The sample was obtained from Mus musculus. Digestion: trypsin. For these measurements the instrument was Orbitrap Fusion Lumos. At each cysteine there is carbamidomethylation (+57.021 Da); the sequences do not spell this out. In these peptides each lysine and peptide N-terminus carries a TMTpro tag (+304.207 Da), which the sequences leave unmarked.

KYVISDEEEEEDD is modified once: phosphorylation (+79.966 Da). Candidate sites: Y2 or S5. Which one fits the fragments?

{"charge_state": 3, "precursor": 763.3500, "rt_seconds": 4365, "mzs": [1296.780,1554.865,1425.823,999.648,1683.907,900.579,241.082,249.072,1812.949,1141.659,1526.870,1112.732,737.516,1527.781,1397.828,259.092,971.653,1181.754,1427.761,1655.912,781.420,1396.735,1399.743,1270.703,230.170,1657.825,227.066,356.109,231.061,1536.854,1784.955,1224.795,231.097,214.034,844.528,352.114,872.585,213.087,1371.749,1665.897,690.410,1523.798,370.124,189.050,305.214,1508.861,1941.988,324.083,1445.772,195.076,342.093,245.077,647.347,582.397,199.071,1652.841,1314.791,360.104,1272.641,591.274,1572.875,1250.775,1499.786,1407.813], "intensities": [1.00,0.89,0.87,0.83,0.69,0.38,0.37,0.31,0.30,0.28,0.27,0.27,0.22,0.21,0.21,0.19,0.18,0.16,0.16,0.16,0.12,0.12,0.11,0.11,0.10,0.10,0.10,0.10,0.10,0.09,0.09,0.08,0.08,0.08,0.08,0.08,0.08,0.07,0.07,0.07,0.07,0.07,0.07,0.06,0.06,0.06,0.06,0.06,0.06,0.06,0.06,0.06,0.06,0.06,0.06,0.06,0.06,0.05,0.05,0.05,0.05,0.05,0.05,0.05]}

The site is S5, and the peptide is written KYVIS[Phospho]DEEEEEDD. Take b2 at 900.579, b3 at 999.648 and b4 at 1112.732: this evidence fits S5 and not Y2.

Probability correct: 99%
Peaks accounted for:
227.066: int(DE-H2O)
231.061: y2-H2O
231.097: int(EE-CO)
241.082: int(EE-H2O)
245.077: int(DE)
249.072: y2
259.092: int(EE)
305.214: whole tag
360.104: y3-H2O
737.516: b1
872.585: a2
900.579: b2
971.653: a3
999.648: b3
1112.732: b4
1181.754: b5-H3PO4
1296.780: b6-H3PO4
1425.823: b7-H3PO4
1523.798: b7
1554.865: b8-H3PO4
1652.841: b8
1683.907: b9-H3PO4
1812.949: b10-H3PO4
1941.988: b11-H3PO4